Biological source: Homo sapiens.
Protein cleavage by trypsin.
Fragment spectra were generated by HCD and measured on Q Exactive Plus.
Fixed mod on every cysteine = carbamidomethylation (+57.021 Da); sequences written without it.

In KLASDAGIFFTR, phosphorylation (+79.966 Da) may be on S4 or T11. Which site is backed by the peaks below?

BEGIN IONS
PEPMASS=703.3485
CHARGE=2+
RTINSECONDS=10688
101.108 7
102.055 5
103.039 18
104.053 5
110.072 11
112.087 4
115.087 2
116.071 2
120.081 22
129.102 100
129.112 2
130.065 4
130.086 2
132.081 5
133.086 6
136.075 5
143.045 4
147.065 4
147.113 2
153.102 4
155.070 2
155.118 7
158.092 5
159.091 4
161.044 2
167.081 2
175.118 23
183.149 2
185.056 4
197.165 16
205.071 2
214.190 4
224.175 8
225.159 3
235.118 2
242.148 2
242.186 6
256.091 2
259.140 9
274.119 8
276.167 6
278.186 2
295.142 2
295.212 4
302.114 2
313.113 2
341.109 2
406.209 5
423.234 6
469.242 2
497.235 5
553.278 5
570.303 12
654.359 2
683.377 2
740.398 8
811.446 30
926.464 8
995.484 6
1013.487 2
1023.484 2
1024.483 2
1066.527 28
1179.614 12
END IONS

The modified site is S4, giving KLAS(ph)DAGIFFTR. What is seen for y4 at 570.303, y6 at 740.398 and y7 at 811.446 fits S4 and does not fit T11.

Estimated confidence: 0.99
Assignments:
811.446  y7
1066.527  y10-H3PO4
175.118  y1
120.081  imm(F)
1179.614  y11-H3PO4
570.303  y4
259.140  y2-NH3
740.398  y6
224.175  b2-H2O
926.464  y8
101.108  a1
995.484  y9-H3PO4
242.186  b2
423.234  y3
276.167  y2
553.278  y4-NH3
158.092  y1-NH3
406.209  y3-NH3
112.087  imm(R-NH3)
295.212  b3-H2O
214.190  a2
225.159  b2-NH3
295.142  int. FF
129.112  imm(R)
683.377  y5
654.359  p-H3PO4 2+
242.148  int. AGI